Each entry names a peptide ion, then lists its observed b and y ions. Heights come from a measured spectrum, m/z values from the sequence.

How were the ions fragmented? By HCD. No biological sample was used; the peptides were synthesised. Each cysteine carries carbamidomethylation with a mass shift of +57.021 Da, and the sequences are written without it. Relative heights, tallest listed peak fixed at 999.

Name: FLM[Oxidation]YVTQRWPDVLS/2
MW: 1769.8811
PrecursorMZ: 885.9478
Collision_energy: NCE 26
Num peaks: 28
219.134 160 y2
261.160 160 b2
318.202 20 y3
408.195 679 b3
528.271 80 b8 2+
530.282 579 y5
571.258 310 b4
621.310 180 b9 2+
669.837 60 b10 2+
670.327 370 b5
716.361 270 y6
727.350 729 b11 2+
755.872 90 y12 2+
771.375 80 b6
776.884 999 b12 2+
812.414 40 y13 2+
833.427 280 b13 2+
872.462 310 y7
899.433 50 b7
1000.521 220 y8
1055.534 370 b8
1101.569 969 y9
1200.637 320 y10
1241.614 729 b9
1363.700 390 y11
1453.693 80 b11
1510.736 70 y12
1552.762 100 b12

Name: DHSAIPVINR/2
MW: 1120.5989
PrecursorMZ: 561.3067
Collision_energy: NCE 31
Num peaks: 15
175.119 80 y1
253.093 929 b2
289.162 20 y2
340.125 190 b3
402.246 20 y3
411.162 340 b4
501.314 20 y4
503.793 100 y9 2+
524.246 260 b5
598.367 999 y5
711.451 180 y6
720.367 10 b7
782.488 290 y7
869.520 589 y8
947.495 10 b9

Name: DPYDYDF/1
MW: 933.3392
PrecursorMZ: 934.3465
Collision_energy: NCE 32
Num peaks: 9
166.086 30 y1
213.087 609 b2
281.113 130 y2
376.150 809 b3
444.177 20 y3
491.177 999 b4
654.241 190 b5
769.268 50 b6
819.320 20 y6

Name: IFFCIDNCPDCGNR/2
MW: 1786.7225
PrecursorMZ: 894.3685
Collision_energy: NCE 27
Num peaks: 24
175.119 50 y1
261.160 440 b2
289.162 30 y2
346.183 90 y3
408.228 130 b3
506.214 260 y4
568.259 150 b4
610.743 20 y10 2+
621.241 50 y5
681.343 30 b5
690.758 100 y11 2+
718.294 829 y6
764.292 150 y12 2+
796.370 50 b6
837.827 30 y13 2+
878.324 380 y7
910.413 30 b7
992.367 420 y8
1070.443 50 b8
1107.394 999 y9
1220.478 569 y10
1380.509 450 y11
1527.577 310 y12
1674.646 20 y13